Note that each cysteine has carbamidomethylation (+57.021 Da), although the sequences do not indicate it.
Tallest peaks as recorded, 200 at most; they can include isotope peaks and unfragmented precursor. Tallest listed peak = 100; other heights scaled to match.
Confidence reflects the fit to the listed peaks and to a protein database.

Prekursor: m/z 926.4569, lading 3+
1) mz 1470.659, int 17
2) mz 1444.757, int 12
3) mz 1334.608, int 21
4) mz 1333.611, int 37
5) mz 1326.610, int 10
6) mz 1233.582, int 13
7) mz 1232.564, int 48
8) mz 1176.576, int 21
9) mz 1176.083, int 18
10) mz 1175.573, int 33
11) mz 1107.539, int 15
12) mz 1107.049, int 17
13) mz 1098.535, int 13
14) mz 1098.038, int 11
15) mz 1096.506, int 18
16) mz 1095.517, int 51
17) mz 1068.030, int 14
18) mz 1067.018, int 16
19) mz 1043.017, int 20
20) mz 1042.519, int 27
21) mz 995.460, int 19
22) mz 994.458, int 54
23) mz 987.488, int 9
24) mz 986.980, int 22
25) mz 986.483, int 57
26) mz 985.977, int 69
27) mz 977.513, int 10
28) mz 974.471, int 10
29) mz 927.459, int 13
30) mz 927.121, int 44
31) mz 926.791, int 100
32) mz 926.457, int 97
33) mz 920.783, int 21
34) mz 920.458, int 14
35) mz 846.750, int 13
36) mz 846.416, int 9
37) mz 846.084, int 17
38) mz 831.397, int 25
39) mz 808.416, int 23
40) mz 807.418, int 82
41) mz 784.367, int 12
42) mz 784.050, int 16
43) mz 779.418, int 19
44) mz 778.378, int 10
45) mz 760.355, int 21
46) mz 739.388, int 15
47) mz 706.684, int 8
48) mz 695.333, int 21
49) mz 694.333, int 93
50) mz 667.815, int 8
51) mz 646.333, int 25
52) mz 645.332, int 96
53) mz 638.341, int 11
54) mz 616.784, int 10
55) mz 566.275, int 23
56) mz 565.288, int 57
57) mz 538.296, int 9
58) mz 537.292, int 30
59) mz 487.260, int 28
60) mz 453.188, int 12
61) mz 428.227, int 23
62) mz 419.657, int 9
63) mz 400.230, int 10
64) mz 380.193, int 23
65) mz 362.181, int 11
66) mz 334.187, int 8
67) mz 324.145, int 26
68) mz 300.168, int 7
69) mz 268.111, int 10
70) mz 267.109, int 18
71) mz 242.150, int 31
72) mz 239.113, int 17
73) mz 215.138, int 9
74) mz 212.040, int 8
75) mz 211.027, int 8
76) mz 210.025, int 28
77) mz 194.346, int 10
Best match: GALWHEIPKQFHTHTYADGTPQSR - 99%
PTMs: none | Elemental formula: C125H181N37O36 | Monoisotopic mass: 2776.3470 Da | Explained intensity: 84% | Bond coverage: 14 of 23 | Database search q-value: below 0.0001 | Organism: Leishmania tarentolae | Neutral mass: 2776.349 Da | Stretches of unproven order: G1-L3, P8-F11, G19-T20, P21-R24
Peak identities: 487.260 = y4 | 645.332 = y6 | 760.355 = y7 | 831.397 = y8 | 994.458 = y9 | 1095.517 = y10 | 1232.564 = y11 | 616.784 = y11^2 | 1333.611 = y12 | 1470.659 = y13 | 985.977 = y17^2 | 1042.519 = y18^2 | 1107.049 = y19^2 | 1175.573 = y20^2 | 242.150 = b3 | 428.227 = b4 | 565.288 = b5 | 694.333 = b6 | 807.418 = b7 | 1444.757 = b12 | 1067.018 = b18^2 | 1098.038 = y19-18^2 | 537.292 = a5 | 779.418 = a7 | 920.458 = parent-18^3 | 926.457 = parent^3 | 239.113 = int HT | 267.109 = int HE | 300.168 = int LW | 324.145 = int WH | 362.181 = int HEI-18 | 380.193 = int HEI | 453.188 = int WHE | 566.275 = int LWHE | 638.341 = int PKQFH | 739.388 = int PKQFHT | 538.296 = a5 13C | 646.333 = y6 13C | 695.333 = b6 13C | 808.416 = b7 13C | 926.791 = parent^3 13C | 927.121 = parent^3 13C2 | 927.459 = parent^3 13C3 | 986.483 = y17^2 13C | 986.980 = y17^2 13C2 | 987.488 = y17^2 13C3 | 995.460 = y9 13C | 1043.017 = y18^2 13C | 1098.535 = y19-18^2 13C | 1176.083 = y20^2 13C | 1176.576 = y20^2 13C2 | 1334.608 = y12 13C

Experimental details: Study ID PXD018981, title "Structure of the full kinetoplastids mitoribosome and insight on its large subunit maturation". The study covers Leishmania tarentolae and Trypanosoma cruzi cruzi. The sample was digested using trypsin. Data were collected with HCD fragmentation on Q Exactive.